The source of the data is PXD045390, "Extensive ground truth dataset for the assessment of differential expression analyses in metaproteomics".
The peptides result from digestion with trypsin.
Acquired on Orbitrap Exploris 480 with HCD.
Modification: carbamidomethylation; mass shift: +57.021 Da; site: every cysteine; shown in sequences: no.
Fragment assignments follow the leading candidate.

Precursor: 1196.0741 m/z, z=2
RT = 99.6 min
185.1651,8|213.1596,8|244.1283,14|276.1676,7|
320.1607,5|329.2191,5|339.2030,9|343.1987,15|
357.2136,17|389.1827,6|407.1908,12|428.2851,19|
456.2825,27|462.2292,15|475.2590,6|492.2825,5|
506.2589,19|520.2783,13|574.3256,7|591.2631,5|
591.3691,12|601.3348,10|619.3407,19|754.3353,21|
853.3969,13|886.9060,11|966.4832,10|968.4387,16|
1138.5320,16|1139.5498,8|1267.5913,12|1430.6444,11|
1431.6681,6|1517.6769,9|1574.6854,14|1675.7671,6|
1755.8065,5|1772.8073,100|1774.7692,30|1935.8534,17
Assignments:
185.1651,a2
213.1596,b2
244.1283,SGV internal
276.1676,y2
320.1607,GVY internal
329.2191,a4
339.2030,b4-H2O
357.2136,b4
407.1908,SGVY internal
428.2851,a5
456.2825,b5
462.2292,y4
591.2631,y5
601.3348,b6-H2O
619.3407,b6
754.3353,y6
853.3969,y7
886.9060,y16²⁺
966.4832,y8
968.4387,y17²⁺
1138.5320,y10
1267.5913,y11
1430.6444,y12
1517.6769,y13
1574.6854,y14
1675.7671,y15
1772.8073,y16
1935.8534,y17
Possible identities:
1. VLSGVYPTGSYEGDIVYEGETR - 99%
Elemental formula: C106H159N25O38
Monoisotopic mass: 2390.1278 Da
Precursor error: +2.5 ppm
Share of listed intensity explained: 77%
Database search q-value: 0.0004
Neutral mass: 2390.134 Da
Residues whose order the peaks leave open: V1-L2, S3-G4, G13-D14, G19-E20, T21-R22